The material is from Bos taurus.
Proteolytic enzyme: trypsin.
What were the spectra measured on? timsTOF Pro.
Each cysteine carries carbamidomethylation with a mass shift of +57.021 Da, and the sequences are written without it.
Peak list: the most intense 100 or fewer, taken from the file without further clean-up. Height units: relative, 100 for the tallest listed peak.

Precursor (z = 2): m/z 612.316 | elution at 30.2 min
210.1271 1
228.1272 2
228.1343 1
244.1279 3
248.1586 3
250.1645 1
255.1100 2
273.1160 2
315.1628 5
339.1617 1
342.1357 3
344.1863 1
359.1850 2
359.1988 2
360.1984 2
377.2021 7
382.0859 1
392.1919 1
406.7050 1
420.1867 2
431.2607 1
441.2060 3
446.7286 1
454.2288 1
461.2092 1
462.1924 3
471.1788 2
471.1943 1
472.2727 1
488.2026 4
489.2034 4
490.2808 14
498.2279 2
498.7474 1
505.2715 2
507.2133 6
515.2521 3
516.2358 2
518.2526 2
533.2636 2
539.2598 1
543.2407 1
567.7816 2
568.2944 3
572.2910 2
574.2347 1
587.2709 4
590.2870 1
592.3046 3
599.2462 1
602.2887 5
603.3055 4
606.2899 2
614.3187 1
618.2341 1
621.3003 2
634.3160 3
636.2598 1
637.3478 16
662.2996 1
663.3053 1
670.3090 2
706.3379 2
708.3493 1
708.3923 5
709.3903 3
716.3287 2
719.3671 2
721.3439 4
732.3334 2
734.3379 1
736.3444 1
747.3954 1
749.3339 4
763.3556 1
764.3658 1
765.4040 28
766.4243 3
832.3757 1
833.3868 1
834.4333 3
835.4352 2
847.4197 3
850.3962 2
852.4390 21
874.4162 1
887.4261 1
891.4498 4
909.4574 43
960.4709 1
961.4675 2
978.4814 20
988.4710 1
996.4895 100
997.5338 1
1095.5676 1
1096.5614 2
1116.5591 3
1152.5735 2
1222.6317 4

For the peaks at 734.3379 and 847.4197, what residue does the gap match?
It works out to 113.0818, which fits leucine or isoleucine (L/I) (residue mass 113.0841).

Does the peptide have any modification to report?
No.

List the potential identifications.
AGVSGSGAFIETK [99%]

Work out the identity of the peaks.
b3 228.1343
internal GVS 244.1279
y2 248.1586
internal GSGA 273.1160
b4 315.1628
y3-H2O 359.1850
y3 377.2021
b6-H2O 441.2060
y4-H2O 472.2727
y4 490.2808
b7-H2O 498.2279
y10²⁺ 498.7474
b7 516.2358
y12-H2O²⁺ 567.7816
b8 587.2709
prec-H2O²⁺ 603.3055
y5 637.3478
y6 708.3923
y6+i 709.3903
b9-H2O 716.3287
b9 734.3379
y7-H2O 747.3954
y7 765.4040
y8-H2O 834.4333
y8-H2O+i 835.4352
b10 847.4197
y8 852.4390
y9-H2O 891.4498
y9 909.4574
y10-H2O 978.4814
y10 996.4895
y11 1095.5676
y12 1152.5735

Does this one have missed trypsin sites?
Zero missed sites.

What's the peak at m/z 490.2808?
The peak at m/z 490.2808 is assigned to y4, which represents the last 4 residues (IETK), charge 1+.

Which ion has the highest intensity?
The signal at m/z 996.4895 is annotated y10: the last 10 residues (SGSGAFIETK), charge 1+.